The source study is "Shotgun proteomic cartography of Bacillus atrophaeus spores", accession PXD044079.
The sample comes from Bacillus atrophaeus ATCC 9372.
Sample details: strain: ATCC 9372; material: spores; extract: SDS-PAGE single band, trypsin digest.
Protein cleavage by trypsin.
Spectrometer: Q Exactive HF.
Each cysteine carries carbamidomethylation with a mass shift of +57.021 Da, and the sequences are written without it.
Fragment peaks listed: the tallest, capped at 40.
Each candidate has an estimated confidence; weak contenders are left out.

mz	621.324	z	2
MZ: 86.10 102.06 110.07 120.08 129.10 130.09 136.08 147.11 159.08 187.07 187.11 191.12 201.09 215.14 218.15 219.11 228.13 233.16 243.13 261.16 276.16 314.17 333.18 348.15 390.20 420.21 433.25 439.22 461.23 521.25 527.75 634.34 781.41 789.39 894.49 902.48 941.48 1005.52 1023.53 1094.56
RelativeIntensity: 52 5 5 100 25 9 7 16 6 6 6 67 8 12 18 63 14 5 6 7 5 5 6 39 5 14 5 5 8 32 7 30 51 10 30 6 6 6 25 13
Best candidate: FAELFLTSDAK (very strong, 99%)
Mods: none
Calculated mass: 1240.6340 Da
Explained intensity: 90%
Cleavages seen: 10 of 10
Protein: Enoyl-CoA hydratase (BATR1942_02825, A0ABN3ZBH4)
Position in protein: 234-244
Protein's organism: Bacillus atrophaeus
Neutral mass: 1240.633 Da
Order not fixed by the main ion series: none
Ion assignments: 86.10: Imm-L/I, 102.06: Imm-E, 120.08: Imm-F, 129.10: y_1-H2O, 130.09: y_1-NH3, 147.11: y_1, 159.08: int DA-CO, 187.07: int DA, 191.12: a_2, 201.09: int AE, 215.14: int LT, 218.15: y_2, 219.11: b_2, 233.16: int LF-CO, 243.13: int EL, 261.16: int LF, 333.18: y_3, 348.15: b_3, 390.20: int ELF, 420.21: y_4, 433.25: a_4, 461.23: b_4, 521.25: y_5, 634.34: y_6, 781.41: y_7, 894.49: y_8, 1005.52: y_9-H2O, 1023.53: y_9, 1094.56: y_10